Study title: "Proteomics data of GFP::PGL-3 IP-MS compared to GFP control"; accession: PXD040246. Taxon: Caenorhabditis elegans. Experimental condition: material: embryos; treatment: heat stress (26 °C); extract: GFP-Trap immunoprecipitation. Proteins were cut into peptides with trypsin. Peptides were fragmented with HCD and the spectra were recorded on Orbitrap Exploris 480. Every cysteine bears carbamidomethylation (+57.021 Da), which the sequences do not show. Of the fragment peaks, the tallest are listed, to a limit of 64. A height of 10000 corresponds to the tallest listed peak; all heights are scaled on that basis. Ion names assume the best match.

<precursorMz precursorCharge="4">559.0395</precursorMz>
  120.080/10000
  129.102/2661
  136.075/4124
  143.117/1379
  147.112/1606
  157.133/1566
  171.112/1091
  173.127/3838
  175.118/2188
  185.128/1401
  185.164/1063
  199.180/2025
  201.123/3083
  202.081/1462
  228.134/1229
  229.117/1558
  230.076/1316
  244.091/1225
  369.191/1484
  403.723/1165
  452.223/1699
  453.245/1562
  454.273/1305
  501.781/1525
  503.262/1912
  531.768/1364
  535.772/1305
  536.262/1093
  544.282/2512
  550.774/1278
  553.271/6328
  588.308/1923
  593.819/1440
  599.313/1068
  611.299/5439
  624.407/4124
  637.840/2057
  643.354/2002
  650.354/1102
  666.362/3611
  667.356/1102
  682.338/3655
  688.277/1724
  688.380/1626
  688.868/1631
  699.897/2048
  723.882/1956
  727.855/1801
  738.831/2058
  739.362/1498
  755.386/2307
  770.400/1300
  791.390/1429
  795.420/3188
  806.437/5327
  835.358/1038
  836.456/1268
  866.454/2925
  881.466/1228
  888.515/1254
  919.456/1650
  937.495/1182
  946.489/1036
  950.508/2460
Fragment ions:
y1 +R: 175.12
y3 +NY: 452.22
y4 +T: 553.27
y5 +I: 666.36
y7 +GI: 836.46
y8 +N: 950.51
y9^2+ +H: 544.28
y10^2+ +V: 593.82
y11^2+ +V: 643.35
y12^2+ +L: 699.90
b2 +SN: 202.08
b6: 688.28
b7 +F: 835.36
b13^2+: 727.86
y9-NH3^2+: 535.77
imm F: 120.08
imm Y: 136.08
Peptide call: SNDKNEFLVVHNGIITNYR - confident
Mods: none | Intensity explained: 34% | Cleavages seen: 13 of 18 | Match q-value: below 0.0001 | Protein match: glutamine--fructose-6-phosphate transaminase (isomerizing) (gfat-1, Q19130) | Location: 111-129 | Order not fixed by the main ion series: S1-N2, D3-E6, N17-Y18